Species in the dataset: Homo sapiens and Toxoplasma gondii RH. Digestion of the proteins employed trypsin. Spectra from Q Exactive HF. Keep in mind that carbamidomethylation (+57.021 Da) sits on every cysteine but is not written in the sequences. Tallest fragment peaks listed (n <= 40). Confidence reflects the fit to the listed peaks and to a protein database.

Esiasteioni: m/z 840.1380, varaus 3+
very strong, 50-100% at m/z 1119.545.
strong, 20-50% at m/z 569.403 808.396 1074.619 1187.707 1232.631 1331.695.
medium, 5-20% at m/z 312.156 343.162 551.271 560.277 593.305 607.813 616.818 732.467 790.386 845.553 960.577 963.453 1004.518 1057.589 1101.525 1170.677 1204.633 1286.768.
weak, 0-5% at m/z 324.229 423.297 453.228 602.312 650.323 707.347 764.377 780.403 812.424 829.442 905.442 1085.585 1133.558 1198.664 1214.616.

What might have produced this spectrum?
GVGEHIGGTPVDLVLNDLYPLIVK [confident, 99%]

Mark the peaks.
312.156 [PVD internal]; 324.229 [PLI internal]; 343.162 [b4+]; 423.297 [PLIV internal]; 453.228 [b10++]; 551.271 [b12-H2O++]; 560.277 [b12++]; 569.403 [y5+]; 593.305 [b6+]; 607.813 [b13-H2O++]; 616.818 [b13++]; 650.323 [b7+]; 707.347 [b8+]; 732.467 [y6+]; 780.403 [a9+]; 790.386 [b9-H2O+]; 808.396 [b9+]; 845.553 [y7+]; 905.442 [b10+]; 960.577 [y8+]; 1004.518 [b11+]; 1057.589 [y9-NH3+]; 1074.619 [y9+]; 1101.525 [b12-H2O+]; 1119.545 [b12+]; 1170.677 [y10-NH3+]; 1187.707 [y10+]; 1204.633 [a13+]; 1214.616 [b13-H2O+]; 1232.631 [b13+]; 1286.768 [y11+]; 1331.695 [b14+]